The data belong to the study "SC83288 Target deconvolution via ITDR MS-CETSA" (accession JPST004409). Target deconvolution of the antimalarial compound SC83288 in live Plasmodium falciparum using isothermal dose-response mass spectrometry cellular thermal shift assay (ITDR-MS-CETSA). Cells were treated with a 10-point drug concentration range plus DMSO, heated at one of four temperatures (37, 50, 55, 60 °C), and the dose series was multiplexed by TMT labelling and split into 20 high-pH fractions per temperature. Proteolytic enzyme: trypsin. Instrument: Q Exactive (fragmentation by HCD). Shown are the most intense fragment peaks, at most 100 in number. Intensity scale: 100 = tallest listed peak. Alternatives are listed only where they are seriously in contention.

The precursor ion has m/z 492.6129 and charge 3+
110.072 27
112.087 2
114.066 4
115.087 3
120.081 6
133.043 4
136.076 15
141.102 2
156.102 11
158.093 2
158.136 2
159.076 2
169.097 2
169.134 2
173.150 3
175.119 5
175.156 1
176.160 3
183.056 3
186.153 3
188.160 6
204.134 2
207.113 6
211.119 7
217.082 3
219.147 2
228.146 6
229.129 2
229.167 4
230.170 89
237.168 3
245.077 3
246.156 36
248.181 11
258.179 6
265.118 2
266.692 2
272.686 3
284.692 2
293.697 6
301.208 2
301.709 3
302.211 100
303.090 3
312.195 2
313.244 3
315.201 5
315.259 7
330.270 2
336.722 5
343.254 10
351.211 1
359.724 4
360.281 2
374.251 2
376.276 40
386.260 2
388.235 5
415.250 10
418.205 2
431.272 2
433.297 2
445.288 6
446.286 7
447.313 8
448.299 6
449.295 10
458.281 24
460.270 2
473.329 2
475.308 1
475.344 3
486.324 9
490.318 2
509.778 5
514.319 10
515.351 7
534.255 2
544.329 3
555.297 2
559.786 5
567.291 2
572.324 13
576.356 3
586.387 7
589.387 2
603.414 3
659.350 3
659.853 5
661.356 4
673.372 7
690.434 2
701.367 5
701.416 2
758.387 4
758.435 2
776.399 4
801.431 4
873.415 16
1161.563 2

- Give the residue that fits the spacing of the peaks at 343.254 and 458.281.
  Delta = 115.027; match: aspartate (D) (residue mass 115.027).

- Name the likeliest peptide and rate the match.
  [TMT6plex]-LDNEGN[Deamidated]ARK[TMT6plex] (99%)

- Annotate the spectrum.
  112.087 → imm R-NH3
230.170 → tag ion
258.179 → y(2)-NH3^2
266.692 → y(2)^2
293.697 → y(3)-NH3^2
302.211 → y(3)^2
315.259 → a(1)
343.254 → b(1)
351.211 → y(4)-NH3^2
359.724 → y(4)^2
376.276 → y(1)
388.235 → y(5)^2
458.281 → b(2)
509.778 → y(7)^2
515.351 → y(2)-NH3
544.329 → a(3)
555.297 → b(3)-NH3
567.291 → y(8)^2
572.324 → b(3)
586.387 → y(3)-NH3
603.414 → y(3)
673.372 → a(4)
701.367 → b(4)
701.416 → y(4)-NH3
758.387 → b(5)
758.435 → y(5)-NH3
873.415 → b(6)

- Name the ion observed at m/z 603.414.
  The m/z 603.414 peak is y(3), meaning the last 3 residues (ARK), charge 1+.